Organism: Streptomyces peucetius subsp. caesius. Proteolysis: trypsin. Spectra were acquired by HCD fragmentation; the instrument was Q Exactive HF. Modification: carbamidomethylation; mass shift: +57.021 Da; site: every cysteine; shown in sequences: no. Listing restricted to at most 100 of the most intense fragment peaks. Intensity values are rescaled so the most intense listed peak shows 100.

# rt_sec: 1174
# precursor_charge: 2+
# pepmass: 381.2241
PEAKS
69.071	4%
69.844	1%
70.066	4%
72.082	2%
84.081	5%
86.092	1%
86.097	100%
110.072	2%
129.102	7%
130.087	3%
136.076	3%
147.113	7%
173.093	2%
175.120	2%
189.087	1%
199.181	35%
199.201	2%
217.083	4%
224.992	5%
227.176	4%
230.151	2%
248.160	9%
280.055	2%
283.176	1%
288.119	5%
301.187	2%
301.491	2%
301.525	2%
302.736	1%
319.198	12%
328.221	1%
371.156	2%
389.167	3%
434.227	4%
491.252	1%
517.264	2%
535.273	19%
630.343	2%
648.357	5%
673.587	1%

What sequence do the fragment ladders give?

For precursor m/z 381.2241 and charge 2+: neutral mass 760.434 Da.

y series | from C-terminus | start H2O + H+ (19.018):
y1 147.113: +128.095 = K
y2 248.160: +101.047 = T
y3 319.198: +71.038 = A
y4 434.227: +115.029 = D
y5 535.273: +101.046 = T
y6 648.357: +113.084 = L/I
The gap from the last y ion to the whole peptide (MH+) is 113.08, which corresponds to L/I

b series read N-terminus first; origin at a proton (1.007):
b2 227.176: +226.169 = perhaps L/I + L/I
b3 328.221: +101.045 = T

matched_peptide = IITDATK; calculated_mass = 760.433 Da. These steps cannot tell L from I.

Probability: 99%
What each peak is: 84.081 = K-NH3 immonium | 86.097 = L/I immonium | 129.102 = y(1)-H2O | 130.087 = y(1)-NH3 | 147.113 = y(1) | 173.093 = int AT | 189.087 = int TD-CO | 199.181 = a(2) | 217.083 = int TD | 227.176 = b(2) | 230.151 = y(2)-H2O | 248.160 = y(2) | 288.119 = int TDA | 301.187 = y(3)-H2O | 319.198 = y(3) | 328.221 = b(3) | 389.167 = int TDAT | 434.227 = y(4) | 517.264 = y(5)-H2O | 535.273 = y(5) | 630.343 = y(6)-H2O | 648.357 = y(6)